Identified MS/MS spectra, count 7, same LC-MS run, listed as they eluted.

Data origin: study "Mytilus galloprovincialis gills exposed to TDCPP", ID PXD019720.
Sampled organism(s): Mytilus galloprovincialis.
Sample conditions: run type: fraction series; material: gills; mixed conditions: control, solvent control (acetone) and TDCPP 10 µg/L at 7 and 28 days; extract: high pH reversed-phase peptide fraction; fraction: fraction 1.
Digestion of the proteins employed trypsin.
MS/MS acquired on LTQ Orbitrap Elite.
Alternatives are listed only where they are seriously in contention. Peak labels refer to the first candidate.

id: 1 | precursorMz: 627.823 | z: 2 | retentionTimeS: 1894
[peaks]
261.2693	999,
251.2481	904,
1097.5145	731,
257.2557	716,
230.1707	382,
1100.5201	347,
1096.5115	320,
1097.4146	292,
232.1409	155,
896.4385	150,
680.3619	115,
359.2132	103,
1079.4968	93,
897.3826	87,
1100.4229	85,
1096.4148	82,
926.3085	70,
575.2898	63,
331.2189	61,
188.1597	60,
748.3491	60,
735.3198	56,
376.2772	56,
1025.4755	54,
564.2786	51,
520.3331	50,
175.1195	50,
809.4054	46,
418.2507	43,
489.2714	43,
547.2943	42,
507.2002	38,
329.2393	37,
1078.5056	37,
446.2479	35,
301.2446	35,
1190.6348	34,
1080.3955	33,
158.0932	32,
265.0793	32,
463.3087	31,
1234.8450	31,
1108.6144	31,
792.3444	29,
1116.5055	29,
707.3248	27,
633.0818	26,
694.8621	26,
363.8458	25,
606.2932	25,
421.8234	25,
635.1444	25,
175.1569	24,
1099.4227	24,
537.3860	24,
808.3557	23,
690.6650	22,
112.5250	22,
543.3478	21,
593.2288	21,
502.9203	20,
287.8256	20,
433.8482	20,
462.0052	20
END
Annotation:
* 230.1707 = cleaved tag
* 896.4385 = y6+
* 680.3619 = y4+
* 359.2132 = b1+
* 575.2898 = b3+
* 331.2189 = a1+
* 735.3198 = b4+
* 376.2772 = y1+
* 520.3331 = y3+
* 809.4054 = y5+
* 418.2507 = a2+
* 547.2943 = a3+
* 446.2479 = b2+
* 463.3087 = y2+
* 792.3444 = b5+
* 707.3248 = a4+
Candidates:
1. (+229.16)-ESEC(+57.02)GSK(+229.16) (confidence 90%)
Matched intensity: 18%

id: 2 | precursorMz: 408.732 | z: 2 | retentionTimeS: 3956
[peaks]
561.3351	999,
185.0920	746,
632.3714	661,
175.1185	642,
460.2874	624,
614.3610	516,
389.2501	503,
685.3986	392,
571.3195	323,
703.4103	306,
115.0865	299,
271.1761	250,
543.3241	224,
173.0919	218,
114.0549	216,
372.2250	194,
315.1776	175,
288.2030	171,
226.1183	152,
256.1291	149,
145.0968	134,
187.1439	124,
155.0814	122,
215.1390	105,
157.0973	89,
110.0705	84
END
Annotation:
* 561.3351 = y5+
* 185.0920 = b2+
* 632.3714 = y6+
* 175.1185 = y1+
* 460.2874 = y4+
* 614.3610 = y6-H2O+
* 389.2501 = y3+
* 685.3986 = y7-H2O+
* 703.4103 = y7+
* 271.1761 = y2-NH3+
* 543.3241 = y5-H2O+
* 173.0919 = AT internal
* 114.0549 = b1+
* 372.2250 = y3-NH3+
* 288.2030 = y2+
* 256.1291 = b3+
* 145.0968 = AT-CO internal
* 187.1439 = TL-CO internal
* 155.0814 = AT-H2O internal
* 215.1390 = TL internal
* 157.0973 = a2+
Candidates:
1. (+42.01)-AAATATLR (confidence 99%)
Matched intensity: 88%

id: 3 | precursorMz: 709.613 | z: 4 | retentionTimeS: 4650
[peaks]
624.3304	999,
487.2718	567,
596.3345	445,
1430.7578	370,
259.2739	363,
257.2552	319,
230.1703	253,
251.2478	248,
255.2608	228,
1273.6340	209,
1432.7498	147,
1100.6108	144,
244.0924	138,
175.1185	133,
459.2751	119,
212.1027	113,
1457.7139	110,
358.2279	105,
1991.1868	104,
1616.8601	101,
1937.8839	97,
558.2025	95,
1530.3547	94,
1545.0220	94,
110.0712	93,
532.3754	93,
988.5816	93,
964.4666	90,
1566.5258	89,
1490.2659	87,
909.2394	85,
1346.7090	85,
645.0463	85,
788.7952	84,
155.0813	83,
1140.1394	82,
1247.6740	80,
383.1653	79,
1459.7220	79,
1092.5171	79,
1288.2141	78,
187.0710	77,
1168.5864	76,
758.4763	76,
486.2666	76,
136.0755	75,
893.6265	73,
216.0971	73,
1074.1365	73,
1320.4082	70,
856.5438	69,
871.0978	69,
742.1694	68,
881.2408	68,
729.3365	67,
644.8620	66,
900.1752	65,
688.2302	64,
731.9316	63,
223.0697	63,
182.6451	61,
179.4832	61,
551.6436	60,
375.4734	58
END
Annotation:
* 624.3304 = b3+
* 487.2718 = b2+
* 596.3345 = a3+
* 1430.7578 = y10+
* 230.1703 = cleaved tag
* 1100.6108 = y7-NH3+
* 244.0924 = GGE internal
* 175.1185 = y1+
* 459.2751 = a2+
* 212.1027 = PGG internal
* 358.2279 = b1+
* 558.2025 = PSEED internal
* 110.0712 = immonium H
* 532.3754 = y2+
* 988.5816 = y6+
* 964.4666 = b7+
* 1092.5171 = b9+
* 856.5438 = y5-NH3+
Candidates:
1. (+229.16)-QEHPGGEGAQGGAPSEEDVLEK(+229.16)R (confidence 90%)
Matched intensity: 46%

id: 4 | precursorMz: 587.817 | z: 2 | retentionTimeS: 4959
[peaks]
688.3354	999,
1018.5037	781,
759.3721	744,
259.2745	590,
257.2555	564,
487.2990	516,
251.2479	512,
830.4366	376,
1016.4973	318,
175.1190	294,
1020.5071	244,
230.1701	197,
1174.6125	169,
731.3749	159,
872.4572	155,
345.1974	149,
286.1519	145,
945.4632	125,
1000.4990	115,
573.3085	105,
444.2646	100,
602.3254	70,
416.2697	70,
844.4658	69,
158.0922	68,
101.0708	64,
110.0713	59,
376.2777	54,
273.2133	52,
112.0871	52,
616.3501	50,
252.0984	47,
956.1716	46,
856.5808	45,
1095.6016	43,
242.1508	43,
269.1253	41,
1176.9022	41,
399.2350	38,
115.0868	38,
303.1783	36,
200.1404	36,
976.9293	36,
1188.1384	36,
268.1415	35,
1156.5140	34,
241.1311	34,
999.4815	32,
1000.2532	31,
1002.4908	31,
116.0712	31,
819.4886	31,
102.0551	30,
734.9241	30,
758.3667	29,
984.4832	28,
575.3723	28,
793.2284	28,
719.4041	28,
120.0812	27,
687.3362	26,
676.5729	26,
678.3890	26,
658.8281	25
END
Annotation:
* 688.3354 = b4+
* 759.3721 = b5+
* 487.2990 = y4+
* 830.4366 = y7+
* 175.1190 = y1+
* 230.1701 = cleaved tag
* 731.3749 = y6+
* 872.4572 = b6+
* 345.1974 = b1+
* 286.1519 = y2-NH3+
* 573.3085 = b3+
* 444.2646 = b2+
* 602.3254 = y5+
* 844.4658 = a6+
* 158.0922 = y1-NH3+
* 101.0708 = immonium Q
* 112.0871 = immonium R-NH3
* 242.1508 = LQ internal
* 399.2350 = y3-NH3+
* 303.1783 = y2+
* 102.0551 = immonium E
Candidates:
1. (+229.16)-DVEDALQR (confidence 99%)
Matched intensity: 49%

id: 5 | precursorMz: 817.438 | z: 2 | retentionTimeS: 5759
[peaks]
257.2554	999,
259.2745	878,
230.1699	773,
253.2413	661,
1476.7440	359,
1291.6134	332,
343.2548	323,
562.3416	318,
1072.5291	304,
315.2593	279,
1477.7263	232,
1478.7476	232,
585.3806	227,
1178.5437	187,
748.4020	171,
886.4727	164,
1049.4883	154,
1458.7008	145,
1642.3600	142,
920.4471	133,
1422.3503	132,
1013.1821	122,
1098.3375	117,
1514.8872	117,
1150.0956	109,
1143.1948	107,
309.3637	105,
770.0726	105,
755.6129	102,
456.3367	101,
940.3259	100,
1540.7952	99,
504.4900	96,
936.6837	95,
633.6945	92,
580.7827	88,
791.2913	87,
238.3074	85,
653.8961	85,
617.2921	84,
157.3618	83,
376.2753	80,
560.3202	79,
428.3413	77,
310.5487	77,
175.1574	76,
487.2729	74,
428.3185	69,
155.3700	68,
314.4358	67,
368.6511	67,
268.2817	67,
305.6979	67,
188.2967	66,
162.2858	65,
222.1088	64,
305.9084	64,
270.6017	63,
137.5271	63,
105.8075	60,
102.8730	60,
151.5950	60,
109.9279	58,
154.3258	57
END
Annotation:
* 230.1699 = cleaved tag
* 1291.6134 = y10+
* 343.2548 = b1+
* 562.3416 = y3+
* 1072.5291 = b8+
* 315.2593 = a1+
* 585.3806 = b3+
* 1178.5437 = y9+
* 748.4020 = y5+
* 886.4727 = b6+
* 1049.4883 = y8+
* 920.4471 = y7+
* 456.3367 = b2+
* 376.2753 = y1+
* 428.3413 = a2+
Candidates:
1. (+229.16)-IIEEGDADGEK(+229.16) (confidence 99%)
Matched intensity: 34%

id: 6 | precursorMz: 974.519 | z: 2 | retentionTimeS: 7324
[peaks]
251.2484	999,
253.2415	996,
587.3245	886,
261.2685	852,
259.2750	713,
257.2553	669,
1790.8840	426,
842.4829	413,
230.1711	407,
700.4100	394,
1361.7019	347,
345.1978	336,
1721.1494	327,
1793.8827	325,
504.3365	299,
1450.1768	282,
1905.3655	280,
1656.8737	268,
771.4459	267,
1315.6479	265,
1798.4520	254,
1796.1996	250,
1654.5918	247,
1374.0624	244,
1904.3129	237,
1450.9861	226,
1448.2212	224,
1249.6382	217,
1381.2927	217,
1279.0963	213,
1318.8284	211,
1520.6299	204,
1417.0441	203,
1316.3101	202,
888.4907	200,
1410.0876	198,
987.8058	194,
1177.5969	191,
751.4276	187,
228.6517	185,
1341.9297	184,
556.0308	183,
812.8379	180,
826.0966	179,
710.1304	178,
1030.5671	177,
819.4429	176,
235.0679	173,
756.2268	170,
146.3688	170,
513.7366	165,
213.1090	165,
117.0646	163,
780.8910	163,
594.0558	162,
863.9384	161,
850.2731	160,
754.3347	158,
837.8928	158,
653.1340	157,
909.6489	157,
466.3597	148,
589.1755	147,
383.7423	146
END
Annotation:
* 587.3245 = b3+
* 842.4829 = b6+
* 230.1711 = cleaved tag
* 700.4100 = b4+
* 1361.7019 = y12+
* 345.1978 = b1+
* 504.3365 = y3+
* 771.4459 = b5+
* 1315.6479 = b11+
* 1177.5969 = y10+
* 819.4429 = y6+
Candidates:
1. (+229.16)-DLELAASEAGEEGAK(+229.16) (confidence 99%)
Matched intensity: 22%

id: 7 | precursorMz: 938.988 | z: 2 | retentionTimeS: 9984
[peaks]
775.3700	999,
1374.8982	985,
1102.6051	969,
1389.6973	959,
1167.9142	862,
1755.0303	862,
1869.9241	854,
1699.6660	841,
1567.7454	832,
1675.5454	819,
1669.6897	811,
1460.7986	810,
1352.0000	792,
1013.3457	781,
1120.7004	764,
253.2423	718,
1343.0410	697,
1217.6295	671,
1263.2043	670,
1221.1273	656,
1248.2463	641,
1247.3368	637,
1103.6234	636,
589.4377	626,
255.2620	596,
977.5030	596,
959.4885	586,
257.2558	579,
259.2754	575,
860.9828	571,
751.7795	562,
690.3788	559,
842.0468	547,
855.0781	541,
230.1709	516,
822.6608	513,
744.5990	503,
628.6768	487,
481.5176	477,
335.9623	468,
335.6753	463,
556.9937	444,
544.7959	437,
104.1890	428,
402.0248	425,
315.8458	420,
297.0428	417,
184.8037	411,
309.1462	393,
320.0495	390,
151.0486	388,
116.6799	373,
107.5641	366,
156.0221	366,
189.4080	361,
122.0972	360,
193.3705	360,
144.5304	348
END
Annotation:
* 775.3700 = b5+
* 1102.6051 = y10+
* 1389.6973 = b11+
* 1217.6295 = y11+
* 959.4885 = b7+
* 690.3788 = y6+
* 230.1709 = cleaved tag
Candidates:
1. (+229.16)-DSLDDLALDTTLAER (confidence 90%)
Matched intensity: 15%